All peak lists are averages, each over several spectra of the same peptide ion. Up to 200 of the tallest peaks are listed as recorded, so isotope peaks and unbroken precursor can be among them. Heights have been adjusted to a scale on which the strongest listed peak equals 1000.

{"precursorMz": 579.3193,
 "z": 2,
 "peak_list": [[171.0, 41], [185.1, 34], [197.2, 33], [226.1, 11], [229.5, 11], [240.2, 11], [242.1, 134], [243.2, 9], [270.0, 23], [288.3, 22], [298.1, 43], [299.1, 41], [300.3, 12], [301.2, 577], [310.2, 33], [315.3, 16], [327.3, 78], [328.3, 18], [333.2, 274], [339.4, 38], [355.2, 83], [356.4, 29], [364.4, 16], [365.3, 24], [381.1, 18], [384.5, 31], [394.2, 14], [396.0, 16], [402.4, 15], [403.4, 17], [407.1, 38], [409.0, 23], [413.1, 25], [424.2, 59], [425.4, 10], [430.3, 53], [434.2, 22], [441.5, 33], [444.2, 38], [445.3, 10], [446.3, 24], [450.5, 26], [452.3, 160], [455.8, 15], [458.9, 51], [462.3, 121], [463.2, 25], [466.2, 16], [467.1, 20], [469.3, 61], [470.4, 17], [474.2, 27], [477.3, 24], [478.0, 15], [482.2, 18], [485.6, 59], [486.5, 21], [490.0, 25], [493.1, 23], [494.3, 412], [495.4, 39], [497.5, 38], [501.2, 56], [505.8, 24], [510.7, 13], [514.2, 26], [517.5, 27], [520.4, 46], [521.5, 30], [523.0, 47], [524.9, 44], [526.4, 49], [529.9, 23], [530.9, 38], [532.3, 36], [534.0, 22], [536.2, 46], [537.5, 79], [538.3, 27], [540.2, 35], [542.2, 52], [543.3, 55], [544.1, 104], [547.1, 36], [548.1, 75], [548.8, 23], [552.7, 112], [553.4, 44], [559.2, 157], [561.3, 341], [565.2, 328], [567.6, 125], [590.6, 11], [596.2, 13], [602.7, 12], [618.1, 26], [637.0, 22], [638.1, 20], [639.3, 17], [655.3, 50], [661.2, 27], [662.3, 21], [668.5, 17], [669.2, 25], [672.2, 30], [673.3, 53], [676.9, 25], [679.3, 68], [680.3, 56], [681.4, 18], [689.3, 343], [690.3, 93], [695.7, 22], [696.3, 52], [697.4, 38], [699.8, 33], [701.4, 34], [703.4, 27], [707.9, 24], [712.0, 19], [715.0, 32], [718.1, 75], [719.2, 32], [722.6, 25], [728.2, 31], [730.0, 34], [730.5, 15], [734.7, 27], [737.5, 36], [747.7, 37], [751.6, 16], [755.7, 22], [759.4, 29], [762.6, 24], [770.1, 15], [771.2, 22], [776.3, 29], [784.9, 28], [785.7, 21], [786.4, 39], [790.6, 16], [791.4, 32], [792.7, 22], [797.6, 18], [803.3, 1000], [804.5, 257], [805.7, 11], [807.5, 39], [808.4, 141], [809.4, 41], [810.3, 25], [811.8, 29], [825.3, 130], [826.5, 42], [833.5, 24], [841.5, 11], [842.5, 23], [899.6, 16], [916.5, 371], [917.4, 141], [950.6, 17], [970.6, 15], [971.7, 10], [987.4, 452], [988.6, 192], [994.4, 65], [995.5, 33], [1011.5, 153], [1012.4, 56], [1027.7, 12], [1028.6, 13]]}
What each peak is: 803.3 -> y6 | 987.4 -> y8 | 494.3 -> y8²⁺ | 916.5 -> y7 | 689.3 -> y5 | 333.2 -> y2 | 988.6 -> y8 isotope | 452.3 -> b5-NH3 | 559.2 -> y4-NH3 | 1011.5 -> b9 | 917.4 -> y7 isotope | 808.4 -> b8-NH3 | 242.1 -> b3 | 825.3 -> b8 | 462.3 -> y3 | 690.3 -> y5 isotope | 355.2 -> b4 | 679.3 -> b7-NH3 | 469.3 -> b5 | 1012.4 -> b9 isotope | 696.3 -> b7 | 171.0 -> b2 | 809.4 -> b8-NH3 isotope | 444.2 -> y3-H2O | 356.4 -> b4 isotope | 463.2 -> y3 isotope | 470.4 -> b5 isotope | 445.3 -> y3-H2O isotope
Sequence: GIALNINEWK (0.99)
Modifications: none
Theoretical neutral mass: 1156.6241 Da
Intensity explained: 45%
Bond coverage: 7 of 9
From protein: Putative RNA polymerase II transcriptional coactivator (SPAC16A10.02, P87294)
Location: 69-78
Protein's organism: Schizosaccharomyces pombe
Residues the ladder does not order: G1-I2, I6-N7

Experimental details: The sample analysed here came from Schizosaccharomyces pombe. The spectra were recorded with CID fragmentation. Low-resolution MS/MS; allow 0.5 m/z on fragment masses.